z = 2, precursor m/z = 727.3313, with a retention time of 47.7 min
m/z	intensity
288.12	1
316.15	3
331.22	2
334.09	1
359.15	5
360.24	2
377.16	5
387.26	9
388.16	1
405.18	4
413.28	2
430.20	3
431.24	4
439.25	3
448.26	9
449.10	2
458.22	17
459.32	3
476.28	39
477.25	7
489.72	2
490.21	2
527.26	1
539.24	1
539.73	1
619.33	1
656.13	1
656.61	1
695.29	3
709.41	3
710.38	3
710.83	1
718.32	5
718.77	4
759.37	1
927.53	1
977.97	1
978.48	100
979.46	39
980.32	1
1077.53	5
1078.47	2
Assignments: 695.29 -> y6 | 978.48 -> y9 | 489.72 -> y9++ | 1077.53 -> y10 | 377.16 -> b4 | 476.28 -> b5 | 759.37 -> b8 | 316.15 -> y3-NH3 | 359.15 -> b4-H2O | 458.22 -> b5-H2O | 448.26 -> a5 | 718.32 -> precursor-H2O++ | 459.32 -> b5-H2O M+1 | 477.25 -> b5 M+1 | 979.46 -> y9 M+1 | 1078.47 -> y10 M+1
Putative peptide: AASFVPGETC(cam)TGEK (prob. 90%)
Modified residues: carbamidomethylation on C10
Elemental formula: C61H96N16O23S
Calculated mass: 1452.6555 Da
Backbone bonds with an ion: 3 of 13
Protein match: Divinyl chlorophyllide a 8-vinyl-reductase, chloroplastic (AB1Y20_014194, A0AB34IFG6)
Protein's organism: Prymnesium parvum
Measured neutral mass: 1452.648 Da
Cleavage: one end was not made by the enzyme
Residues the ladder does not order: A1-F4, P6-E8, T9-K14

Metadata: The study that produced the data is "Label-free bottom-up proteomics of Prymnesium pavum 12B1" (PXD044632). Sample origin: Prymnesium parvum. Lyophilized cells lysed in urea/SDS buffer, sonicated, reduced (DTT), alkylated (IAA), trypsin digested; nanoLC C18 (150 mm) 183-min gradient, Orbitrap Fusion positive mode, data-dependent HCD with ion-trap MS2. The sample: strain: 12B1; material: lyophilized cell pellet; extract: tryptic peptides (urea/SDS lysate). Digestion of the proteins employed trypsin. MS/MS on Orbitrap Fusion, fragmentation by CID. MS2 resolution: low (0.5 m/z tolerance).